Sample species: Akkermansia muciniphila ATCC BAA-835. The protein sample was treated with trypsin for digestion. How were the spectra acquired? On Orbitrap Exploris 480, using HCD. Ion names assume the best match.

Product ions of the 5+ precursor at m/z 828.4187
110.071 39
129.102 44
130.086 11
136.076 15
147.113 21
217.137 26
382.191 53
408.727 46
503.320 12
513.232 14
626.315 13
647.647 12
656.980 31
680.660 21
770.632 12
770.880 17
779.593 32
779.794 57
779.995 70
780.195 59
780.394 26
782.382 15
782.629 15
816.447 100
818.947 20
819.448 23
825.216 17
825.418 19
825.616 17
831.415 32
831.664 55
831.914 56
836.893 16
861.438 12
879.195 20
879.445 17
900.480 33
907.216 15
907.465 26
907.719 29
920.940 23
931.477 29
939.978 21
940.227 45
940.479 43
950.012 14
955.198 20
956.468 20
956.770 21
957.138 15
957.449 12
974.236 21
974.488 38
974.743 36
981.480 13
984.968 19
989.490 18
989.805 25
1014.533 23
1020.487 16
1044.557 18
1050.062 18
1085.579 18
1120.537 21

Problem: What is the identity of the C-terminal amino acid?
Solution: Lysine (K)

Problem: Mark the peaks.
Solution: y1 +K 147.113 | y5 503.320 | y8 +PTD 816.447 | y8++ 408.727 | y9 +D 931.477 | y10 +L 1044.557 | y15++ 818.947 | y16++ +Y 900.480 | y17++ +V 950.012 | y18++ +E 1014.533 | y19++ +A 1050.062 | y20++ +A 1085.579 | y35^5 779.593 | b3 +MLH 382.191 | b4 +M 513.232 | b5 +L 626.315 | b14++ 836.893 | b16++ +PA 920.940 | b17++ +Q 984.968 | b17+++ 656.980 | b18++ +A 1020.487 | b18+++ 680.660 | b20++ +AE 1120.537 | b26+++ 989.490 | y1-H2O 129.102 | y1-NH3 130.086 | a2 217.137 | Imm-H 110.071 | Imm-Y 136.076 | y35^5 iso1 779.794 | y35^5 iso2 779.995 | y35^5 iso3 780.195 | y15++ iso1 819.448

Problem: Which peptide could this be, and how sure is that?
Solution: MLHMLASHYVSRDMPAQAAEVYHDLVKLDPTDSVAVK
Confidence: 99%